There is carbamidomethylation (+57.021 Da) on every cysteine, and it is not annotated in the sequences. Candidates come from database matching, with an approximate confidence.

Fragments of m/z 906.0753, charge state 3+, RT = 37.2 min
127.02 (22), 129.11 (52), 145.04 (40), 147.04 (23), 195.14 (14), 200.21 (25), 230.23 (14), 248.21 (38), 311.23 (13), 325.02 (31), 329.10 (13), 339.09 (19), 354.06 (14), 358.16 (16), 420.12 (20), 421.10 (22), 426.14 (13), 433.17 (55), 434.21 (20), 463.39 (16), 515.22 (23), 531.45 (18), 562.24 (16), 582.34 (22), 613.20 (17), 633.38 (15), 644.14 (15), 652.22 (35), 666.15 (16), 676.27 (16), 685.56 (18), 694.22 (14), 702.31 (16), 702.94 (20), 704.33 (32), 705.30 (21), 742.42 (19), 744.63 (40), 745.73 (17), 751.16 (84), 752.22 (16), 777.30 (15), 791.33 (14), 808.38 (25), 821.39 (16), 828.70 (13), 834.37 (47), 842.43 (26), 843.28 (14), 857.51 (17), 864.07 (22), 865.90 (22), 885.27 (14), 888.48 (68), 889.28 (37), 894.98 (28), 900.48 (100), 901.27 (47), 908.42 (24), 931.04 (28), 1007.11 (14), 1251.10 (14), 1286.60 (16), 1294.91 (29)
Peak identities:
| m/z | ion |
|---|---|
| 147.04 | y1 +K |
| 248.21 | y2 +T |
| 433.17 | y4 +GQ |
| 562.24 | y5 +E |
| 633.38 | y6 +A |
| 704.33 | y7 +A |
| 744.63 | y15++ |
| 865.90 | y18++ +GAD |
| 1294.91 | y27++ |
| 200.21 | b2 +KA |
| 751.16 | b15++ |
| 1007.11 | b21++ |
| 129.11 | y1-H2O |
| 358.16 | y3-H2O |
| 434.21 | y4 isotope |
Candidate sequences: {"KAQGGQASEEGADRN[+0.9840]GGPGEDAAEGQTK": "90%"}
Elemental formula: C106H170N36O48
Calculated mass: 2715.1968 Da
Precursor error: +2.7 ppm
Cleavages seen: 11 of 27
Taxon: Mus musculus
Measured neutral mass: 2715.204 Da
Order not fixed by the main ion series: Q3-E10, G11-D13, R14-N15, G16-D21, G25-Q26

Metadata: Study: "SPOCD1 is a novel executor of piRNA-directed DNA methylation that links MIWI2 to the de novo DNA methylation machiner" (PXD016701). This sample is of Mus musculus origin. Recorded for this sample: material: foetal testis; time: embryonic day 16.5; genotype: Spocd1 HA-tagged (Spocd1HA/+); treatment: benzonase; extract: anti-HA immunoprecipitation. Proteolysis was carried out with trypsin. Precursors were fragmented using HCD; instrument: Orbitrap Fusion Lumos. Fragment m/z values are accurate only to about 0.5.